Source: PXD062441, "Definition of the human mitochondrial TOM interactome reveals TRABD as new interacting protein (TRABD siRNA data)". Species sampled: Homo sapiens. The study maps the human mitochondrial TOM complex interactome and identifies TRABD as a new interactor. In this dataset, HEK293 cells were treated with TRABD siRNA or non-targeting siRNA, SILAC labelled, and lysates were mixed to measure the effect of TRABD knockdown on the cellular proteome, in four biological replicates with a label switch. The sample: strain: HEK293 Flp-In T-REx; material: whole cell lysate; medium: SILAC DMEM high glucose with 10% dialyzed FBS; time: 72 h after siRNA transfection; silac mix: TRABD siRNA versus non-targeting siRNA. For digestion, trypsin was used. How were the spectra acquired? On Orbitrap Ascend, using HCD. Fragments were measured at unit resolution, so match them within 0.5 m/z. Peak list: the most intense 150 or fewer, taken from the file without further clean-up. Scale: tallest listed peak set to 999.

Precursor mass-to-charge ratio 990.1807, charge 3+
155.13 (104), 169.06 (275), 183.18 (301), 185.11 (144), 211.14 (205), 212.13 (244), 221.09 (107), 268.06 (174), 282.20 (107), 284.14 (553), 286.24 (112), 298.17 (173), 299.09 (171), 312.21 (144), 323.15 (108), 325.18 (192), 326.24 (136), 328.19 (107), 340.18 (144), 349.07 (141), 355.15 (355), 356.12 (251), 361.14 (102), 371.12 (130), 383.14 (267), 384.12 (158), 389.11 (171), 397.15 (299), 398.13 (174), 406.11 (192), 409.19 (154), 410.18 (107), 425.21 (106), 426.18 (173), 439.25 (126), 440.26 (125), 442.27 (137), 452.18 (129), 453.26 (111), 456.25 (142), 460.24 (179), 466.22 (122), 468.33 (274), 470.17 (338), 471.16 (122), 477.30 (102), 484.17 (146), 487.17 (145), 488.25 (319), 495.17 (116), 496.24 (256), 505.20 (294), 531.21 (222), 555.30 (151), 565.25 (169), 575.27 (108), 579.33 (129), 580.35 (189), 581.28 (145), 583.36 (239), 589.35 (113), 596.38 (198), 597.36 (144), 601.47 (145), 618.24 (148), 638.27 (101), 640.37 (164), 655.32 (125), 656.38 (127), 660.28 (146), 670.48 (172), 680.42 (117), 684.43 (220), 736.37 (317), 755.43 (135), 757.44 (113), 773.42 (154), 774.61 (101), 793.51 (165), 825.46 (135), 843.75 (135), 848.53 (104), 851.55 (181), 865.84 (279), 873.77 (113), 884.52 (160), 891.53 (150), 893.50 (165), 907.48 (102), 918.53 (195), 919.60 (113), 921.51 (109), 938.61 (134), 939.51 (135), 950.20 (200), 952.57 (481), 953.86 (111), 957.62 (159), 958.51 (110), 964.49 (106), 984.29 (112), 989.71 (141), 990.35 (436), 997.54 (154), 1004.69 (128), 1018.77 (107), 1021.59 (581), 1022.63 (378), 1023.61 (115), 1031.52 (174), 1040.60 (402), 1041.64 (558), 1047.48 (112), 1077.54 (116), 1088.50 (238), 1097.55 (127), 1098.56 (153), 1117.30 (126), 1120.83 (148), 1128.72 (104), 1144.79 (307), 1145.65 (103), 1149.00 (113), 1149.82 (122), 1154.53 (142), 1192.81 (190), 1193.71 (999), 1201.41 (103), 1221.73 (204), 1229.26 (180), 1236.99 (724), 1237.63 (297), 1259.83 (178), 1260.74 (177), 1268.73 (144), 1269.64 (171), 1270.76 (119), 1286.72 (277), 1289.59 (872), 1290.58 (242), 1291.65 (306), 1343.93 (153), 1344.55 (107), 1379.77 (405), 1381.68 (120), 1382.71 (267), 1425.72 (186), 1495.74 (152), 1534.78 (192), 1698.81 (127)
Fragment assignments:
m/z 155.13: y1
m/z 212.13: y2
m/z 488.25: y4
m/z 589.35: y5
m/z 736.37: y6
m/z 851.55: y7
m/z 964.49: y8
m/z 1077.54: y9
m/z 1289.59: y11
m/z 1425.72: y12
m/z 1698.81: y14
m/z 950.20: y16++
m/z 1031.52: y17++
m/z 1088.50: y18++
m/z 1144.79: y19++
m/z 1193.71: y20++
m/z 1236.99: y21++
m/z 1286.72: y22++
m/z 1379.77: y24++
m/z 952.57: y25+++
m/z 211.14: b2
m/z 282.20: b3
m/z 397.15: b4
m/z 496.24: b5
m/z 583.36: b6
m/z 680.42: b7
m/z 793.51: b8
m/z 907.48: b9
m/z 1117.30: b20++
m/z 565.25: b6-H2O
m/z 183.18: a2
m/z 984.29: parent-H2O+++
m/z 1290.58: y11 M+1
Possible identities:
- LPADVSPINYSLC[Carbamidomethyl]LK[Label:13C(6)15N(2)]PDLLDFTFEGK[Label:13C(6)15N(2)] (0.99)
Molecular formula: C124[13C]12H210N26[15N]4O41S
Theoretical neutral mass: 2967.5274 Da
Backbone bonds with an ion: 21 of 25
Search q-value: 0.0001
Protein: Puromycin-sensitive aminopeptidase (NPEPPS, P55786)
Location: 54-79
Species: Homo sapiens
Order not fixed by the main ion series: S11-L12, C13-L14, P16-D17, F23-E24